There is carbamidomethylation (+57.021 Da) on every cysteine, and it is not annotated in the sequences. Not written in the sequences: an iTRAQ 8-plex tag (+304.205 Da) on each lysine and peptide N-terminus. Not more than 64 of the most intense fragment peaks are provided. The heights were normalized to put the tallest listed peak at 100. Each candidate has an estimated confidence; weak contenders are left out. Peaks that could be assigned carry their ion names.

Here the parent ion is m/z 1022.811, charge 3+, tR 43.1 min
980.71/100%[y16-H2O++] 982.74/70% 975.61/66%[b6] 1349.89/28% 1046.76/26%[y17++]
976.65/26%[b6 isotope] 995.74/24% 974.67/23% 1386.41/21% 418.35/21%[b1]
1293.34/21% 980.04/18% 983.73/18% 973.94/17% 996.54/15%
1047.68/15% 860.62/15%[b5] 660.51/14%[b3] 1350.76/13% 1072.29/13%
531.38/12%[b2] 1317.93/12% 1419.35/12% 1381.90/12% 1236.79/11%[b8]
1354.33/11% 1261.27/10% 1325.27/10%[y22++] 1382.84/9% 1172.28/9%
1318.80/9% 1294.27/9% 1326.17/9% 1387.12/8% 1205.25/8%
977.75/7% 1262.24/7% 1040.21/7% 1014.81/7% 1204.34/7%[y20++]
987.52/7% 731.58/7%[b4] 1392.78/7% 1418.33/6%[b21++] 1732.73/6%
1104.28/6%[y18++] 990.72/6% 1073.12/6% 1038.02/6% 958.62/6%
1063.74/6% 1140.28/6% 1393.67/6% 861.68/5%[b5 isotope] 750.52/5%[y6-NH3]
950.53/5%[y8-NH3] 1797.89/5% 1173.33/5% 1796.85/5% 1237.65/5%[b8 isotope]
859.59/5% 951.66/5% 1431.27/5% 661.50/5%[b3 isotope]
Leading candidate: LIEAEDNM[+15.9949]NCQM[+15.9949]SNITVTYRDGR
Estimated probability: 90%
Modifications: oxidation on M8 and oxidation on M12
Intensity explained: 40%
Backbone bonds with an ion: 8 of 22
Protein match: Small nuclear ribonucleoprotein Sm D3 (Snrpd3, A0ABK0L1P4)
Protein positions: 99-121
Precursor neutral mass: 3065.411 Da
Order not shown by the fragments: N7-M8, N9-D21, G22-R23

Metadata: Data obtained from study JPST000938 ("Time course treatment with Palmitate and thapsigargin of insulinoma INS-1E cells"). Organism(s): Rattus rattus. Sample conditions: material: INS-1E insulinoma cells; strain: INS-1E. Proteolysis was carried out with trypsin. MS instrument: LTQ Orbitrap Velos | fragmentation: CID. Expect fragment mass errors of up to 0.5 m/z.